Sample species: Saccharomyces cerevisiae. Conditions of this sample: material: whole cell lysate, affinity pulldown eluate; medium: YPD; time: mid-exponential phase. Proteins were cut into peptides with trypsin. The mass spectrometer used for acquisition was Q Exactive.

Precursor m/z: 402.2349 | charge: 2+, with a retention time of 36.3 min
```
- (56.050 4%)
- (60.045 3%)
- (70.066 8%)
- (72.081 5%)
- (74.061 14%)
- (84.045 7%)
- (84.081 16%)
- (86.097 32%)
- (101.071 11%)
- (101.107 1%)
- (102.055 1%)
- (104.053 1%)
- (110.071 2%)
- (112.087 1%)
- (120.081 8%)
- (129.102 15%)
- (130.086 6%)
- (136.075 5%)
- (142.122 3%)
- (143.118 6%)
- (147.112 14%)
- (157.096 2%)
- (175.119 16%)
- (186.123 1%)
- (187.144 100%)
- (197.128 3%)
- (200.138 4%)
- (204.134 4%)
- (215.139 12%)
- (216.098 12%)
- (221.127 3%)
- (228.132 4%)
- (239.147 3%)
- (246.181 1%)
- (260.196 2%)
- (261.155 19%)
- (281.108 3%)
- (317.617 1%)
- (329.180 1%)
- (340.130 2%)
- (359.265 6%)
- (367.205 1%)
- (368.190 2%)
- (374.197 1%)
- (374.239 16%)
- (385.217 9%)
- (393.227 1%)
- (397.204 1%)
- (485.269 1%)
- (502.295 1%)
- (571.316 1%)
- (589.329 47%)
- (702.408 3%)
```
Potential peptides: {"TLSQIGGK": 0.99}
PTMs: none | Formula: C34H62N10O12 | Calculated mass: 802.4549 Da | Mass error: +0.5 ppm | Explained intensity: 77% | Bonds covered: 7 of 7 | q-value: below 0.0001 | Observed mass: 802.455 Da
Labelled peaks: immonium S = 60.045 | a1 = 74.061 | immonium Q-17 = 84.045 | immonium K-17 = 84.081 | immonium L/I = 86.097 | immonium Q = 101.071 | immonium K = 101.107 | y1-18 = 129.102 | y1-17 = 130.086 | y1 = 147.112 | y2-18 = 186.123 | a2 = 187.144 | b2-18 = 197.128 | y2 = 204.134 | b2 = 215.139 | SQ internal = 216.098 | IGG internal = 228.132 | y3 = 261.155 | LSQ internal = 329.180 | y4 = 374.239 | precursor-18^2 = 393.227 | y5-17 = 485.269 | y5 = 502.295 | y6-18 = 571.316 | y6 = 589.329 | y7 = 702.408